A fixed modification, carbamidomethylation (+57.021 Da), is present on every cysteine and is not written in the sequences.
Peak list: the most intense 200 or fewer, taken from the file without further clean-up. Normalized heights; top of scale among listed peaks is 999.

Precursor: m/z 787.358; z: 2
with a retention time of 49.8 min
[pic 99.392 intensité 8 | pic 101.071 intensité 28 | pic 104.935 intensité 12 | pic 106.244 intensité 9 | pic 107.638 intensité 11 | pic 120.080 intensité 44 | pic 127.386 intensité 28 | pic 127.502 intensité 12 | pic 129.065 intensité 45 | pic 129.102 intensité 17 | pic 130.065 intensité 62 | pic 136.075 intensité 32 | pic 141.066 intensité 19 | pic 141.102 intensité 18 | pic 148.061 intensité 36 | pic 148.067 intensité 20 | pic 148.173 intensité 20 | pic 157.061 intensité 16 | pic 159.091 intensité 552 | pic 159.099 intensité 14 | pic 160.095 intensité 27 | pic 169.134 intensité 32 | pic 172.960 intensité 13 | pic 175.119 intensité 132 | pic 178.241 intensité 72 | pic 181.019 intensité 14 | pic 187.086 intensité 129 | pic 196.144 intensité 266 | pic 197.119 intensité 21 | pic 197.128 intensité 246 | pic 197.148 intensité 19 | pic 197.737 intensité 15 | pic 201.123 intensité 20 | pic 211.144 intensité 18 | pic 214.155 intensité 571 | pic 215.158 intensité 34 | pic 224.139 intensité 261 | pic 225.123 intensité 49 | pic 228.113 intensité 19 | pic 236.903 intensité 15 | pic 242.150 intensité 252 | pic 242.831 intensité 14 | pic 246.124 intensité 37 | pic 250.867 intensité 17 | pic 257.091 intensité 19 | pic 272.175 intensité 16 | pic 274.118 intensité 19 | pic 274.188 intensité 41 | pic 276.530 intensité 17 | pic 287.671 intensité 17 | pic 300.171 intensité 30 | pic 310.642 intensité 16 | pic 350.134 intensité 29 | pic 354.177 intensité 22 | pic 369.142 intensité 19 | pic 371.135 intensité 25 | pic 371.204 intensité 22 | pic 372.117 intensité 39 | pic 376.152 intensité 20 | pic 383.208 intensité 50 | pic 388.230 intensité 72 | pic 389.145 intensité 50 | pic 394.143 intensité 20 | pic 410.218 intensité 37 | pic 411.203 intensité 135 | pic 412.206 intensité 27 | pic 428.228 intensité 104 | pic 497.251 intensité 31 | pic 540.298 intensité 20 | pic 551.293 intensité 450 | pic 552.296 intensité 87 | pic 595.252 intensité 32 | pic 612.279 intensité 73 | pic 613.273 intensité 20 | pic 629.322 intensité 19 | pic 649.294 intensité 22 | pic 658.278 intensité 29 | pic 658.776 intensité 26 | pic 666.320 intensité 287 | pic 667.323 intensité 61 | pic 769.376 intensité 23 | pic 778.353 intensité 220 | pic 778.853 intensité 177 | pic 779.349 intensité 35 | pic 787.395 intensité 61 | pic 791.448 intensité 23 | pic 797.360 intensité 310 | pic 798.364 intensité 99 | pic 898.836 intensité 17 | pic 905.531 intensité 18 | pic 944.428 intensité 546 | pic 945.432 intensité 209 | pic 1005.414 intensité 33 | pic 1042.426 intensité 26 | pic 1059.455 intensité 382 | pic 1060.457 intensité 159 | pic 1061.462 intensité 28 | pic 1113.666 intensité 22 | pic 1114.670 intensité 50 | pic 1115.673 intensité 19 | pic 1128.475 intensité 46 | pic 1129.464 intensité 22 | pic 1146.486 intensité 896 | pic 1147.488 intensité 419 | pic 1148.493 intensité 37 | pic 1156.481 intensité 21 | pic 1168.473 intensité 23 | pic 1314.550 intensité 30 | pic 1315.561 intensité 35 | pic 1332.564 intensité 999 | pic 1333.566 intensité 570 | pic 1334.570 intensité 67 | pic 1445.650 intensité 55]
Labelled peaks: {"101.071": "a1", "120.080": "Imm-F", "136.075": "Imm-Y", "159.091": "Imm-W", "160.095": "Imm-W+i", "175.119": "y1", "214.155": "a2", "215.158": "a2+i", "224.139": "b2-18", "225.123": "b2-17", "242.150": "b2", "246.124": "int(WS-28)", "272.175": "int(LW-28)", "274.118": "int(WS)", "274.188": "y2", "300.171": "int(LW)", "350.134": "int(SDF)", "371.135": "int(WSD-18)", "371.204": "y3-17", "388.230": "y3", "389.145": "int(WSD)", "394.143": "int(DFM)", "410.218": "b3-18", "411.203": "b3-17", "412.206": "b3-17+i", "428.228": "b3", "497.251": "b4-18", "551.293": "y4", "552.296": "y4+i", "612.279": "b5-18", "649.294": "y5-17", "658.278": "y10-17(2+)", "658.776": "y10-17(2+)+i", "666.320": "y5", "667.323": "y5+i", "778.353": "precursor-18(2+)", "778.853": "precursor-18(2+)+i", "779.349": "precursor-18(2+)+2i", "797.360": "y6", "798.364": "y6+i", "944.428": "y7", "945.432": "y7+i", "1005.414": "b8-18", "1042.426": "y8-17", "1059.455": "y8", "1060.457": "y8+i", "1061.462": "y8+2i", "1128.475": "y9-18", "1129.464": "y9-17", "1146.486": "y9", "1147.488": "y9+i", "1148.493": "y9+2i", "1168.473": "b9-18", "1314.550": "y10-18", "1315.561": "y10-18+i", "1332.564": "y10", "1333.566": "y10+i", "1334.570": "y10+2i", "1445.650": "y11"}
Proposed sequence: QLWSDFMDYNVR
P(correct): 0.99
Formula: C71H100N18O21S
Backbone bonds with an ion: 11 of 11
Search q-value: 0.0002
Observed mass: 1572.701 Da
Residues the ladder does not order: none

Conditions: The biological material was derived from Prevotella intermedia ATCC 25611 = DSM 20706. The sample: strain: ATCC 25611; medium: brain-heart infusion and tryptic soy broth with hemin, vitamin K and cysteine; time: 24 h growth. Proteins were cut into peptides with trypsin. MS2 spectra: HCD, acquired on Orbitrap Fusion Lumos.